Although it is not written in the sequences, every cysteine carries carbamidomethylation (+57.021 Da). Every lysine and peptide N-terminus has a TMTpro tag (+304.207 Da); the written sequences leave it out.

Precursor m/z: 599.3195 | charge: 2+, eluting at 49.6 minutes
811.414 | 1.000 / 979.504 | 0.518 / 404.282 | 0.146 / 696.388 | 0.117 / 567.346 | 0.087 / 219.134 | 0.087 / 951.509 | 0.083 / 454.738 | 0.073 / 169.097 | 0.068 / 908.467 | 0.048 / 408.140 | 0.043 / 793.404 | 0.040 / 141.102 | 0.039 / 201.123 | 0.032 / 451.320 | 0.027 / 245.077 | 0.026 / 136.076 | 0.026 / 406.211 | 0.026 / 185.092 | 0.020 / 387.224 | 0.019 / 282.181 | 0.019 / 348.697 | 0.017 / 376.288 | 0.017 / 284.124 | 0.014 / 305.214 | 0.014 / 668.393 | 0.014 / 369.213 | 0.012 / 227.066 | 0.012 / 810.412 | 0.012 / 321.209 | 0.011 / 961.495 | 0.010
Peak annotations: [(811.41, "b4+"), (979.50, "b6+"), (404.28, "b1+"), (696.39, "b3+"), (567.35, "b2+"), (219.13, "y2+"), (951.51, "a6+"), (169.10, "PA internal"), (908.47, "b5+"), (408.14, "YED internal"), (793.40, "b4-H2O+"), (141.10, "PA-CO internal"), (201.12, "y2-H2O+"), (245.08, "ED internal"), (136.08, "imm. Y"), (387.22, "y4+"), (282.18, "PAL internal"), (376.29, "a1+"), (284.12, "DPA internal"), (305.21, "cleaved tag"), (668.39, "a3+"), (369.21, "y4-H2O+"), (227.07, "ED-H2O internal"), (961.50, "b6-H2O+")]
Matches:
1. VYEDPALS, 99%
PTMs: only the fixed ones
Precursor error: -0.4 ppm
Bond coverage: 6 of 7
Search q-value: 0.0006
Precursor neutral mass: 1196.624 Da

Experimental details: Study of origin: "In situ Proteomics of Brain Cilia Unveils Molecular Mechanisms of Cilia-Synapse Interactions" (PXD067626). The biological source of the sample is Mus musculus. The sample: extract: streptavidin-enriched biotinylated proteins; fraction: fraction 1. Enzyme used for proteolysis: trypsin. The method of fragmentation was HCD.